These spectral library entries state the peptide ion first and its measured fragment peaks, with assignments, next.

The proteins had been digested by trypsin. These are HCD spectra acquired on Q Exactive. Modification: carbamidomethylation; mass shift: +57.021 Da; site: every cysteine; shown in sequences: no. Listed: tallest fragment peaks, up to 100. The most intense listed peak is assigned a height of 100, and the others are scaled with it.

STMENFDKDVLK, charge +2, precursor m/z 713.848
m/z 104.053 (I 100.00) [immonium M]
m/z 147.113 (I 78.27) [y1]
m/z 129.102 (I 54.44) [y1-H2O]
m/z 130.086 (I 49.29) [y1-NH3]
m/z 189.087 (I 43.90) [b2]
m/z 161.092 (I 37.65) [a2]
m/z 260.196 (I 36.35) [y2]
m/z 302.116 (I 36.01) [b3-H2O]
m/z 116.071 (I 32.59)
m/z 143.081 (I 27.10)
m/z 261.090 (I 25.85) [internal ME]
m/z 978.524 (I 25.73) [y8]
m/z 200.139 (I 22.30)
m/z 1107.567 (I 22.20) [y9]
m/z 602.387 (I 20.37) [y5]
m/z 1068.430 (I 18.66) [b9]
m/z 619.807 (I 18.23) [y10 2+]
m/z 233.095 (I 17.32) [internal TM]
m/z 864.481 (I 16.81) [y7]
m/z 717.413 (I 15.28) [y6]
m/z 171.076 (I 14.76) [b2-H2O]
m/z 359.264 (I 14.11) [y3]
m/z 1238.609 (I 13.22) [y10]
m/z 474.292 (I 11.63) [y4]
m/z 120.081 (I 10.11) [immonium F]
m/z 1167.495 (I 9.86) [b10]
m/z 205.100 (I 9.81) [internal TM-CO]
m/z 244.129 (I 8.99) [internal DK]
m/z 719.333 (I 8.64)
m/z 228.134 (I 8.62)
m/z 1090.545 (I 8.19) [y9-NH3]
m/z 375.132 (I 7.57) [internal MEN]
m/z 375.168 (I 7.35)
m/z 554.287 (I 7.29) [y9 2+]
m/z 880.349 (I 6.92)
m/z 961.500 (I 6.88) [y8-NH3]
m/z 320.127 (I 6.82) [b3]
m/z 620.268 (I 6.75)
m/z 1089.554 (I 6.67) [y9-H2O]
m/z 749.306 (I 6.35)
m/z 242.186 (I 6.17) [y2-H2O]
m/z 545.281 (I 6.16) [y9-H2O 2+]
m/z 157.097 (I 6.06)
m/z 226.118 (I 6.00)
m/z 449.169 (I 6.00) [b4]
m/z 234.123 (I 5.25) [internal NF-CO]
m/z 456.282 (I 5.24) [y4-H2O]
m/z 603.241 (I 5.15)
m/z 681.899 (I 5.12)
m/z 110.071 (I 5.00)
m/z 489.765 (I 4.79) [y8 2+]
m/z 239.113 (I 4.75)
m/z 605.293 (I 4.75)
m/z 670.833 (I 4.72) [y11 2+ M+1]
m/z 731.299 (I 4.71)
m/z 311.171 (I 4.62)
m/z 670.332 (I 4.54) [y11 2+]
m/z 832.419 (I 4.53)
m/z 262.118 (I 4.34) [internal NF]
m/z 681.400 (I 4.34)
m/z 979.415 (I 4.31)
m/z 458.226 (I 4.11) [internal DKDV]
m/z 244.092 (I 4.09) [internal EN]
m/z 506.224 (I 4.04) [internal FDKD]
m/z 952.554 (I 4.03)
m/z 534.719 (I 3.61) [b9 2+]
m/z 848.375 (I 3.58)
m/z 343.196 (I 3.56) [internal KDV]
m/z 215.102 (I 3.55) [internal DV]
m/z 431.160 (I 3.55) [b4-H2O]
m/z 637.226 (I 3.54)
m/z 1050.417 (I 3.47) [b9-H2O]
m/z 361.243 (I 3.44)
m/z 183.113 (I 3.38)
m/z 185.165 (I 3.36)
m/z 226.082 (I 3.32) [internal EN-H2O]
m/z 567.835 (I 3.31)
m/z 1221.582 (I 3.28) [y10-NH3]
m/z 1051.623 (I 3.28)
m/z 488.214 (I 3.22)
m/z 1092.498 (I 3.21)
m/z 701.457 (I 3.20)
m/z 421.174 (I 3.17) [a4]
m/z 925.506 (I 3.15)
m/z 188.074 (I 3.10)
m/z 102.055 (I 3.05) [immonium E]
m/z 155.118 (I 3.05)
m/z 601.797 (I 3.05)
m/z 571.308 (I 3.01)
m/z 710.281 (I 3.01) [b6]
m/z 1280.579 (I 3.00) [b11]
m/z 274.121 (I 2.98)
m/z 838.513 (I 2.93)
m/z 257.095 (I 2.90)
m/z 402.176 (I 2.90)
m/z 599.833 (I 2.87)
m/z 377.145 (I 2.83) [internal NFD]
m/z 432.281 (I 2.79)
m/z 584.376 (I 2.76) [y5-H2O]
m/z 691.342 (I 2.75)
P(correct): 99%

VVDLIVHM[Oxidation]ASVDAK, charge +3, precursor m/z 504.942
m/z 171.149 (I 100.00) [a2]
m/z 218.150 (I 52.10) [y2]
m/z 229.118 (I 31.93) [internal DL]
m/z 201.123 (I 24.96) [y2-NH3]
m/z 129.102 (I 24.52) [y1-H2O]
m/z 147.113 (I 20.52) [y1]
m/z 342.202 (I 20.17) [internal DLI]
m/z 199.144 (I 18.74) [b2]
m/z 110.071 (I 16.66) [immonium H]
m/z 810.409 (I 14.99) [y8-CH4SO]
m/z 437.708 (I 14.71) [y8 2+]
m/z 130.086 (I 14.36) [y1-NH3]
m/z 673.350 (I 12.17) [y7-CH4SO]
m/z 874.409 (I 10.68) [y8]
m/z 328.186 (I 10.52) [internal VDL]
m/z 909.479 (I 9.77) [y9-CH4SO]
m/z 314.170 (I 9.11) [b3]
m/z 737.348 (I 8.77) [y7]
m/z 590.314 (I 8.73) [y6]
m/z 333.176 (I 8.62) [y3]
m/z 625.841 (I 7.97) [y12-CH4SO 2+]
m/z 237.134 (I 7.34) [internal VH]
m/z 405.709 (I 7.15) [y8-CH4SO 2+]
m/z 973.478 (I 7.08) [y9]
m/z 487.241 (I 6.71) [y9 2+]
m/z 658.340 (I 6.55) [y12 2+ M+1]
m/z 657.840 (I 5.97) [y12 2+]
m/z 441.270 (I 5.65) [internal VDLI]
m/z 657.264 (I 5.52)
m/z 200.139 (I 5.08) [y2-H2O]
m/z 578.329 (I 4.57)
m/z 519.278 (I 4.56) [y5]
m/z 215.102 (I 4.54) [internal VD]
m/z 455.242 (I 4.53) [y9-CH4SO 2+]
m/z 593.267 (I 4.45)
m/z 1033.527 (I 4.42)
m/z 543.784 (I 4.16) [y10 2+]
m/z 199.180 (I 4.09) [internal LI-CO]
m/z 1097.530 (I 4.04)
m/z 756.334 (I 3.92)
m/z 221.103 (I 3.63)
m/z 185.165 (I 3.45)
m/z 285.101 (I 3.20) [internal HM[Oxidation]]
m/z 227.176 (I 2.98) [internal LI]
m/z 187.108 (I 2.93) [internal SV]
m/z 568.328 (I 2.83) [y11-CH4SO 2+]
m/z 707.373 (I 2.80) [y13 2+]
m/z 600.327 (I 2.75) [y11 2+]
m/z 675.879 (I 2.68) [y13-CH4SO 2+ M+1]
m/z 478.240 (I 2.60) [y9-H2O 2+]
m/z 692.337 (I 2.57)
m/z 675.376 (I 2.57) [y13-CH4SO 2+]
m/z 511.785 (I 2.47) [y10-CH4SO 2+]
m/z 166.061 (I 2.42)
m/z 350.219 (I 2.41) [internal IVH]
m/z 209.139 (I 2.15) [internal VH-CO]
m/z 725.362 (I 2.06)
m/z 542.239 (I 2.05)
m/z 520.208 (I 1.94)
m/z 869.416 (I 1.91)
m/z 220.108 (I 1.91)
m/z 413.276 (I 1.84)
m/z 550.333 (I 1.84)
m/z 297.181 (I 1.83)
m/z 183.112 (I 1.77)
m/z 1022.557 (I 1.77) [y10-CH4SO]
m/z 661.367 (I 1.77)
m/z 805.417 (I 1.70)
m/z 982.499 (I 1.61)
m/z 964.489 (I 1.51)
m/z 856.396 (I 1.51) [y8-H2O]
m/z 219.079 (I 1.50) [internal M[Oxidation]A]
m/z 792.396 (I 1.50)
m/z 320.172 (I 1.43)
m/z 155.118 (I 1.42)
m/z 1196.595 (I 1.39)
m/z 664.307 (I 1.37)
m/z 141.102 (I 1.34)
m/z 1086.556 (I 1.30) [y10]
m/z 876.401 (I 1.28)
m/z 455.209 (I 1.20) [internal VHM[Oxidation]A]
P(correct): 99%

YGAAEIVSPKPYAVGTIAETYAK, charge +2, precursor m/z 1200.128
m/z 1609.864 (I 100.00) [y15 M+1]
m/z 1696.897 (I 96.73) [y16 M+1]
m/z 492.208 (I 84.39) [b5]
m/z 1384.718 (I 83.90) [y13 M+1]
m/z 1383.715 (I 69.40) [y13]
m/z 1608.861 (I 69.34) [y15]
m/z 482.260 (I 61.10) [y4]
m/z 1695.894 (I 54.50) [y16]
m/z 605.292 (I 52.53) [b6]
m/z 381.212 (I 51.39) [y3]
m/z 226.155 (I 49.07) [internal PK]
m/z 292.128 (I 49.07) [b3]
m/z 1795.964 (I 46.11)
m/z 218.150 (I 41.95) [y2]
m/z 953.493 (I 36.83) [y9]
m/z 682.339 (I 36.03) [y6]
m/z 704.360 (I 35.26) [b7]
m/z 577.297 (I 33.74) [a6]
m/z 329.145 (I 32.45) [internal GAAE]
m/z 363.165 (I 28.58) [b4]
m/z 221.092 (I 27.47) [b2]
m/z 464.214 (I 27.47) [a5]
m/z 1191.624 (I 25.63) [p-NH3 2+]
m/z 201.087 (I 24.46) [internal AE]
m/z 314.171 (I 24.17) [internal AEI]
m/z 313.186 (I 23.55) [internal SPK]
m/z 560.270 (I 23.35)
m/z 447.187 (I 23.24)
m/z 474.198 (I 23.16) [b5-H2O]
m/z 442.229 (I 22.86)
m/z 431.228 (I 21.55) [internal PYAV]
m/z 1794.962 (I 21.47) [y17]
m/z 1447.763 (I 20.67) [b14 M+1]
m/z 611.303 (I 20.64) [y5]
m/z 791.391 (I 20.45) [b8]
m/z 656.375 (I 18.89) [internal PKPYAV]
m/z 743.408 (I 16.78)
m/z 332.160 (I 16.12) [internal PYA]
m/z 541.297 (I 15.93)
m/z 793.914 (I 15.55) [b16-H2O 2+]
m/z 591.276 (I 14.48)
m/z 335.171 (I 14.24) [a4]
m/z 1052.561 (I 14.24) [y10]
m/z 1446.758 (I 14.20) [b14]
m/z 403.160 (I 14.02)
m/z 561.229 (I 13.88)
m/z 1127.608 (I 13.74)
m/z 546.255 (I 13.70)
m/z 1918.992 (I 13.44)
m/z 376.150 (I 12.51)
m/z 1909.048 (I 12.49)
m/z 1512.816 (I 12.43) [y14 M+1]
m/z 1347.691 (I 12.04) [b13]
m/z 927.531 (I 11.84)
m/z 1718.918 (I 11.81)
m/z 676.367 (I 11.68) [a7]
m/z 848.952 (I 11.41) [y16 2+ M+1]
m/z 1123.601 (I 11.40) [y11]
m/z 902.469 (I 11.25)
m/z 1511.811 (I 11.16) [y14]
m/z 674.309 (I 11.14)
m/z 644.338 (I 11.08)
m/z 1605.835 (I 10.95) [b16 M+1]
m/z 814.443 (I 10.85)
m/z 265.118 (I 10.83) [internal TY]
m/z 955.026 (I 10.69)
m/z 587.280 (I 10.46) [b6-H2O]
m/z 272.123 (I 10.36) [internal AAE]
m/z 1462.757 (I 10.16)
m/z 200.103 (I 10.04) [internal GAA]
m/z 261.123 (I 10.02) [internal PY]
m/z 901.471 (I 9.91)
m/z 1366.707 (I 9.87)
m/z 237.123 (I 9.73) [internal TY-CO]
m/z 516.245 (I 9.70)
m/z 1214.638 (I 9.51)
m/z 1789.955 (I 9.43)
m/z 1085.597 (I 9.34)
m/z 421.171 (I 9.18)
m/z 247.107 (I 9.08) [internal TY-H2O]
m/z 998.569 (I 9.01)
m/z 284.124 (I 8.92) [internal AET-H2O]
m/z 803.420 (I 8.86)
m/z 773.377 (I 8.85) [b8-H2O]
m/z 1014.561 (I 8.68)
m/z 385.207 (I 8.64) [internal AAEI]
m/z 848.450 (I 8.58) [y16 2+]
m/z 1678.888 (I 8.51)
m/z 318.145 (I 8.44)
m/z 414.235 (I 8.37)
m/z 896.475 (I 8.37) [y8]
m/z 2020.061 (I 8.17) [y19-NH3]
m/z 200.139 (I 8.07) [y2-H2O]
m/z 233.128 (I 8.03) [internal PY-CO]
m/z 1604.826 (I 8.00) [b16]
m/z 302.134 (I 7.85) [internal AET]
m/z 659.339 (I 7.82)
m/z 1504.787 (I 7.77)
m/z 1591.860 (I 7.73)
m/z 571.283 (I 7.71)
P(correct): 99%

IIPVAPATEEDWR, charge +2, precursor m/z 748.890
m/z 1003.446 (I 100.00) [y8]
m/z 169.133 (I 91.65)
m/z 197.128 (I 83.30)
m/z 361.197 (I 65.09) [y2]
m/z 268.165 (I 62.50) [internal PVA]
m/z 314.170 (I 57.52)
m/z 1074.484 (I 44.63) [y9]
m/z 199.180 (I 36.57) [a2]
m/z 218.150 (I 35.21)
m/z 1270.605 (I 33.72) [y11]
m/z 171.149 (I 33.47)
m/z 957.481 (I 26.88)
m/z 858.411 (I 26.73)
m/z 129.102 (I 25.07)
m/z 427.255 (I 23.95)
m/z 199.144 (I 19.54)
m/z 502.227 (I 18.88) [y8 2+]
m/z 147.113 (I 17.22)
m/z 227.175 (I 15.28) [b2]
m/z 721.353 (I 15.26)
m/z 537.746 (I 13.70) [y9 2+]
m/z 399.259 (I 13.28)
m/z 906.394 (I 10.71) [y7]
m/z 441.270 (I 10.36)
m/z 590.314 (I 10.33)
m/z 835.357 (I 10.28) [y6]
m/z 1173.552 (I 10.16) [y10]
m/z 328.186 (I 10.02)
m/z 130.086 (I 9.94)
m/z 169.097 (I 9.66)
m/z 1070.565 (I 9.53)
m/z 1298.677 (I 9.31)
m/z 540.338 (I 9.30)
m/z 641.271 (I 9.28)
m/z 342.202 (I 9.28)
m/z 333.176 (I 8.89)
m/z 229.118 (I 8.66)
m/z 110.071 (I 8.48)
m/z 201.123 (I 7.79)
m/z 381.249 (I 7.71) [internal IPVA]
m/z 635.806 (I 7.21) [y11 2+]
m/z 519.276 (I 6.99)
m/z 175.119 (I 6.68) [y1]
m/z 643.255 (I 6.59) [internal PATEED]
m/z 141.102 (I 6.53)
m/z 1047.478 (I 6.40)
m/z 1279.671 (I 6.15)
m/z 776.466 (I 5.46)
m/z 740.338 (I 5.40)
m/z 237.134 (I 5.32)
m/z 734.309 (I 5.09) [y5]
m/z 429.710 (I 5.08)
m/z 269.106 (I 4.60)
m/z 111.494 (I 4.55)
m/z 605.267 (I 4.47) [y4]
m/z 907.498 (I 4.16)
m/z 649.842 (I 4.10)
m/z 508.233 (I 4.06)
m/z 368.174 (I 4.00)
m/z 200.139 (I 3.90)
m/z 592.329 (I 3.62)
m/z 1081.532 (I 3.59)
m/z 493.221 (I 3.52) [y8-H2O 2+]
m/z 353.254 (I 3.32)
m/z 714.292 (I 3.27)
m/z 270.144 (I 3.15) [internal PAT]
m/z 479.243 (I 3.05)
m/z 811.376 (I 3.05)
m/z 978.548 (I 3.04)
m/z 120.081 (I 3.00)
m/z 986.422 (I 2.89) [y8-NH3]
m/z 699.380 (I 2.87)
m/z 910.413 (I 2.71)
m/z 512.344 (I 2.68)
m/z 639.407 (I 2.65)
m/z 840.403 (I 2.55)
m/z 439.211 (I 2.49)
m/z 340.143 (I 2.46)
m/z 119.388 (I 2.41)
m/z 215.103 (I 2.38)
m/z 526.244 (I 2.38)
m/z 1065.573 (I 2.37)
m/z 213.159 (I 2.36)
m/z 1183.650 (I 2.35)
m/z 432.244 (I 2.35)
m/z 780.403 (I 2.34)
m/z 578.329 (I 2.32)
m/z 240.134 (I 2.31) [internal APA]
m/z 187.144 (I 2.31)
m/z 948.496 (I 2.22)
m/z 712.308 (I 2.19)
m/z 476.225 (I 2.18) [y3]
m/z 350.218 (I 2.14)
m/z 413.275 (I 2.13)
m/z 215.139 (I 2.02)
m/z 966.509 (I 1.96)
m/z 111.606 (I 1.94)
m/z 526.323 (I 1.91)
m/z 111.490 (I 1.89)
m/z 324.227 (I 1.89) [b3]
P(correct): 99%

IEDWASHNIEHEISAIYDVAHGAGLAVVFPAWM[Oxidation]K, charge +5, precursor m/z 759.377
m/z 648.317 (I 100.00) [y5]
m/z 584.319 (I 50.39) [y5-CH4SO]
m/z 324.662 (I 40.09) [y5 2+]
m/z 795.385 (I 36.72) [y6]
m/z 731.823 (I 34.72) [b12 2+ M+1]
m/z 731.322 (I 34.69) [b12 2+]
m/z 934.450 (I 32.93) [b26 3+ M+1]
m/z 872.741 (I 32.06) [b24 3+]
m/z 910.770 (I 27.66) [b25 3+ M+1]
m/z 384.223 (I 22.79)
m/z 312.227 (I 21.41)
m/z 787.865 (I 20.62) [b13 2+]
m/z 710.275 (I 20.26)
m/z 953.398 (I 19.96)
m/z 1400.670 (I 19.17) [b26 2+]
m/z 882.361 (I 19.13)
m/z 901.439 (I 18.73)
m/z 497.308 (I 18.70)
m/z 1309.109 (I 18.66) [b24 2+ M+1]
m/z 866.899 (I 17.11) [b15 2+]
m/z 811.321 (I 17.10)
m/z 480.227 (I 16.82) [y3]
m/z 551.264 (I 15.70) [y4]
m/z 398.239 (I 15.21)
m/z 294.147 (I 14.92) [y2]
m/z 731.386 (I 14.07) [y6-CH4SO]
m/z 934.114 (I 13.98) [b26 3+]
m/z 313.186 (I 13.31) [internal AGLA]
m/z 854.068 (I 13.26) [b23 3+ M+1]
m/z 666.801 (I 13.00) [b11 2+]
m/z 398.196 (I 12.63) [y6 2+]
m/z 858.394 (I 12.54) [b15-H2O 2+ M+1]
m/z 831.381 (I 11.72) [b14 2+]
m/z 355.176 (I 10.64) [internal PAW]
m/z 910.435 (I 10.55) [b25 3+]
m/z 857.891 (I 10.49) [b15-H2O 2+]
m/z 358.160 (I 10.45) [b3]
m/z 822.874 (I 10.26) [b14-NH3 2+]
m/z 901.105 (I 9.99)
m/z 728.394 (I 9.91)
m/z 299.171 (I 9.90) [internal GAGL]
m/z 1062.988 (I 9.83) [b18 2+ M+1]
m/z 894.452 (I 9.57) [y7]
m/z 331.209 (I 9.36)
m/z 923.440 (I 9.34) [b16 2+]
m/z 802.504 (I 9.12)
m/z 416.230 (I 9.05) [y3-CH4SO]
m/z 1195.540 (I 8.92) [b10]
m/z 1226.615 (I 8.70)
m/z 487.267 (I 8.61) [y4-CH4SO]
m/z 502.214 (I 8.37) [internal PAWM[Oxidation]]
m/z 1308.609 (I 8.32) [b24 2+]
m/z 881.955 (I 8.08)
m/z 1280.604 (I 8.03)
m/z 1066.484 (I 7.65)
m/z 653.255 (I 7.50)
m/z 1365.159 (I 7.34) [b25 2+]
m/z 743.349 (I 6.81)
m/z 928.444 (I 6.70)
m/z 1062.482 (I 6.55) [b18 2+]
m/z 438.212 (I 6.50)
m/z 678.420 (I 6.47)
m/z 646.365 (I 6.40)
m/z 678.986 (I 6.30)
m/z 1129.557 (I 6.30)
m/z 351.202 (I 6.28)
m/z 830.386 (I 6.20)
m/z 1147.541 (I 6.19) [b20 2+]
m/z 799.436 (I 6.16)
m/z 285.155 (I 6.11)
m/z 1068.562 (I 6.10)
m/z 482.295 (I 6.07)
m/z 1485.690 (I 6.04)
m/z 955.482 (I 6.00)
m/z 1168.532 (I 5.96)
m/z 507.268 (I 5.92)
m/z 912.516 (I 5.87)
m/z 1450.211 (I 5.72) [b27 2+]
m/z 966.599 (I 5.69)
m/z 649.260 (I 5.62)
m/z 1069.551 (I 5.57)
m/z 917.470 (I 5.53)
m/z 853.732 (I 5.47) [b23 3+]
m/z 889.401 (I 5.39)
m/z 872.948 (I 5.23)
m/z 677.383 (I 5.16)
m/z 425.312 (I 5.16)
m/z 261.159 (I 5.11)
m/z 818.368 (I 5.08)
m/z 1167.532 (I 5.07)
m/z 676.891 (I 5.00)
m/z 1155.579 (I 4.99)
m/z 652.804 (I 4.94)
m/z 595.380 (I 4.90)
m/z 464.286 (I 4.89)
m/z 1009.553 (I 4.86)
m/z 292.662 (I 4.86) [y5-CH4SO 2+]
m/z 892.906 (I 4.86)
m/z 717.825 (I 4.84)
m/z 1351.652 (I 4.83)
P(correct): 99%

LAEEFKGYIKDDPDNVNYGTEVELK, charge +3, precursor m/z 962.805
m/z 1052.528 (I 100.00) [y9]
m/z 775.418 (I 71.88) [y7]
m/z 938.476 (I 62.06)
m/z 260.196 (I 60.40) [y2]
m/z 1478.719 (I 50.63) [y13 M+1]
m/z 1477.717 (I 47.85) [y13]
m/z 1410.695 (I 37.74) [b12 M+1]
m/z 1409.694 (I 37.43) [b12]
m/z 314.170 (I 35.03) [b3]
m/z 1051.547 (I 33.50) [b9]
m/z 327.129 (I 32.96) [internal PDN]
m/z 855.444 (I 32.20)
m/z 1265.639 (I 31.18) [y11]
m/z 1085.519 (I 30.52) [b19 2+ M+1]
m/z 705.850 (I 30.27) [b12 2+ M+1]
m/z 371.228 (I 30.10) [y3-H2O]
m/z 1151.594 (I 28.91) [y10]
m/z 389.238 (I 28.81) [y3]
m/z 259.092 (I 28.76) [internal EE]
m/z 443.212 (I 28.17) [b4]
m/z 488.307 (I 27.61) [y4]
m/z 705.348 (I 27.59) [b12 2+]
m/z 244.092 (I 27.29)
m/z 213.087 (I 25.90) [internal DP]
m/z 330.129 (I 25.10) [internal AEE]
m/z 1123.582 (I 24.72)
m/z 918.443 (I 24.49) [y16 2+]
m/z 739.362 (I 23.80) [y13 2+]
m/z 276.170 (I 23.55) [internal FK]
m/z 811.891 (I 20.64) [b14 2+ M+1]
m/z 692.325 (I 19.85)
m/z 590.283 (I 19.29) [b5]
m/z 811.390 (I 18.86) [b14 2+]
m/z 1431.747 (I 18.09)
m/z 975.473 (I 18.05)
m/z 1149.571 (I 17.59) [y20 2+ M+1]
m/z 201.087 (I 17.53) [internal AE]
m/z 925.459 (I 16.30)
m/z 406.160 (I 15.53) [internal EEF]
m/z 969.530 (I 14.69)
m/z 1085.014 (I 14.49) [b19 2+]
m/z 968.528 (I 14.48)
m/z 359.155 (I 14.45) [internal KDD]
m/z 1307.704 (I 14.00)
m/z 242.186 (I 13.72) [y2-H2O]
m/z 820.419 (I 13.49)
m/z 302.098 (I 13.17)
m/z 1430.747 (I 13.06)
m/z 426.197 (I 12.84) [internal PDNV]
m/z 868.914 (I 12.74) [b15 2+ M+1]
m/z 617.348 (I 12.61) [y5]
m/z 562.287 (I 12.60) [a5]
m/z 1035.491 (I 12.56) [y9-NH3]
m/z 462.270 (I 12.54) [internal KGYI]
m/z 477.198 (I 11.82) [internal AEEF]
m/z 229.118 (I 11.77) [internal EV]
m/z 241.082 (I 11.72) [internal EE-H2O]
m/z 1024.515 (I 11.61)
m/z 967.492 (I 11.54)
m/z 329.181 (I 11.49)
m/z 518.172 (I 11.36)
m/z 1149.072 (I 10.96) [y20 2+]
m/z 688.278 (I 10.92)
m/z 1236.668 (I 10.84)
m/z 332.108 (I 10.78)
m/z 718.389 (I 10.69)
m/z 570.274 (I 10.69)
m/z 1314.612 (I 10.65)
m/z 917.949 (I 10.58) [b16 2+]
m/z 1708.752 (I 10.57) [y15 M+1]
m/z 868.413 (I 10.54) [b15 2+]
m/z 1057.006 (I 10.42)
m/z 1200.057 (I 10.33) [b21 2+]
m/z 398.204 (I 10.20)
m/z 357.175 (I 9.92)
m/z 716.379 (I 9.88)
m/z 1105.581 (I 9.79)
m/z 784.406 (I 9.56)
m/z 231.097 (I 9.52) [internal TE]
m/z 648.338 (I 9.39)
m/z 1115.525 (I 9.39)
m/z 1122.587 (I 9.33)
m/z 926.447 (I 9.31)
m/z 910.473 (I 9.28)
m/z 1202.106 (I 9.22)
m/z 328.113 (I 9.17) [internal DDP]
m/z 221.092 (I 9.03) [internal GY]
m/z 1545.788 (I 8.89)
m/z 1835.864 (I 8.76) [y16]
m/z 1707.755 (I 8.72) [y15]
m/z 217.081 (I 8.71)
m/z 1117.522 (I 8.69)
m/z 1592.732 (I 8.67) [y14]
m/z 1392.684 (I 8.65) [b12-NH3]
m/z 251.150 (I 8.63)
m/z 1380.656 (I 8.59) [y12]
m/z 784.345 (I 8.51)
m/z 924.445 (I 8.48)
m/z 957.140 (I 8.45) [p-NH3 3+]
m/z 1222.600 (I 8.36) [y21 2+]
P(correct): 99%